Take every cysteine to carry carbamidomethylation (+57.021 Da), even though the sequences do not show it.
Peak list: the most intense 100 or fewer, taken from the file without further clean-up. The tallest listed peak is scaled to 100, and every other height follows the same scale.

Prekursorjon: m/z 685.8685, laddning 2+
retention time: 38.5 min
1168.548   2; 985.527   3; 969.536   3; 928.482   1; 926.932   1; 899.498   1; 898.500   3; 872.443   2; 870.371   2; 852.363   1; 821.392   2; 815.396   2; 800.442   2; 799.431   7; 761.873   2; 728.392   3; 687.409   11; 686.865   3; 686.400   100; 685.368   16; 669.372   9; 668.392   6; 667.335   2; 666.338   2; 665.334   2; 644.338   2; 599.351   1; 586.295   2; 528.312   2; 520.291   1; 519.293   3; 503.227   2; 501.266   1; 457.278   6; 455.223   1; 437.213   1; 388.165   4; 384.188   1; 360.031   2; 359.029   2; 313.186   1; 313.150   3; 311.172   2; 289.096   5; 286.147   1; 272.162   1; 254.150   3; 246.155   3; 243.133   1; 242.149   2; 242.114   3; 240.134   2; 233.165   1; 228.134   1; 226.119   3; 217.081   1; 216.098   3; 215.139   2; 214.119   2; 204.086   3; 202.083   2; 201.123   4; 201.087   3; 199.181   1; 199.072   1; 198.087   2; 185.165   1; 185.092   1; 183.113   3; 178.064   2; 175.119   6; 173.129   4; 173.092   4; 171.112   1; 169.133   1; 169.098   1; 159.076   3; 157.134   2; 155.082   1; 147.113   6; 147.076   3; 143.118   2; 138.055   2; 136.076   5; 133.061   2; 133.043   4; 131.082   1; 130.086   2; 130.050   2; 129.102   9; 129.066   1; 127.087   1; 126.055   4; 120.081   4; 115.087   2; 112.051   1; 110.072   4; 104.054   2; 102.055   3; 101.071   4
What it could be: {"ASTAAAVAEAAPAAAK": "99%"}
Theoretical neutral mass: 1369.7201 Da
Bonds covered: 9 of 15
Taxon: Giardia intestinalis
Measured neutral mass: 1369.722 Da
Order not shown by the fragments: A1-S2, T3-A5, P12-A15
Explained peaks:
y(1) 147.113
y(5) 457.278
y(6) 528.312
y(7) 599.351
y(8) 728.392
y(9) 799.431
y(10) 898.500
y(11) 969.536
b(2) 159.076
y(1)-18 129.102
y(1)-17 130.086
y(2)-17 201.123
y(3)-17 272.162
b(3)-18 242.114
b(4)-18 313.150
b(5)-18 384.188
b(6)-18 455.223
a(2) 131.082
internal AAA 214.119
internal AAP 240.134
internal AAV 242.149
internal AAPA 311.172
internal AAAV 313.186
imm E 102.055
y(10)+i 899.498

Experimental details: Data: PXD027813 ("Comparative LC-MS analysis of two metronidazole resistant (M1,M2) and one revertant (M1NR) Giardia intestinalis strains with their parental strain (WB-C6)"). The sample was obtained from Giardia lamblia ATCC 50803. Recorded for this sample: material: trophozoite cells; medium: TYI-S-33; strain: WB-C6; genotype: parental, metronidazole sensitive. Protein cleavage by trypsin. The measurements used Q Exactive Plus as the mass spectrometer and HCD for fragmentation.